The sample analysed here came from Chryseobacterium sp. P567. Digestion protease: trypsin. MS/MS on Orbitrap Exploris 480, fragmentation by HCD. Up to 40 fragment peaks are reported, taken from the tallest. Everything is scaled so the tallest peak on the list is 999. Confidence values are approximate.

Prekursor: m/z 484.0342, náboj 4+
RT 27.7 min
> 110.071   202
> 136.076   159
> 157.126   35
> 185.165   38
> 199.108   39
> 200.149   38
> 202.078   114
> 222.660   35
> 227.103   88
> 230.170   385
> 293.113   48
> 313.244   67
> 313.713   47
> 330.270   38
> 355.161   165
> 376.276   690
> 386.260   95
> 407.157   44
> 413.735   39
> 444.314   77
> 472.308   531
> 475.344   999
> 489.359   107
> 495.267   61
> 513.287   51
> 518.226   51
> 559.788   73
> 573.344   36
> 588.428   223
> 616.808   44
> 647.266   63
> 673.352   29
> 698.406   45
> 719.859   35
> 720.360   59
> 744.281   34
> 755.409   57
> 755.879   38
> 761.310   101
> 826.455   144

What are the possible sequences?
NK[TMT6plex]PEQYENIIVK[TMT6plex], confident, 99%

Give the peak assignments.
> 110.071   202 ?
> 136.076   159 immonium Y
> 157.126   35 ?
> 185.165   38 ?
> 199.108   39 int PE-CO
> 200.149   38 ?
> 202.078   114 ?
> 222.660   35 ?
> 227.103   88 int PE
> 230.170   385 cleaved tag
> 293.113   48 int YE
> 313.244   67 ?
> 313.713   47 ?
> 330.270   38 ?
> 355.161   165 int PEQ
> 376.276   690 y1
> 386.260   95 ?
> 407.157   44 int YEN
> 413.735   39 b5++
> 444.314   77 a2
> 472.308   531 b2
> 475.344   999 y2
> 489.359   107 ?
> 495.267   61 b6++
> 513.287   51 ?
> 518.226   51 int PEQY
> 559.788   73 b7++
> 573.344   36 ?
> 588.428   223 y3
> 616.808   44 b8++
> 647.266   63 int PEQYE
> 673.352   29 b9++
> 698.406   45 b4
> 719.859   35 ?
> 720.360   59 ?
> 744.281   34 ?
> 755.409   57 ?
> 755.879   38 ?
> 761.310   101 int PEQYEN
> 826.455   144 b5

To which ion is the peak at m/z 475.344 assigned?
The signal at m/z 475.344 corresponds to y2, namely the last 2 residues (VK), charge 1+.

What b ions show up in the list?
b2, b4, b5, b6, b7, b8 and b9.

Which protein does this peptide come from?
Efflux RND transporter permease subunit (EU348_18560, A0A411DRR7, Chryseobacterium indologenes), residues 240 to 251.

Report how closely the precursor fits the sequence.
We calculate m/z 484.0344, so the error is -0.5 ppm.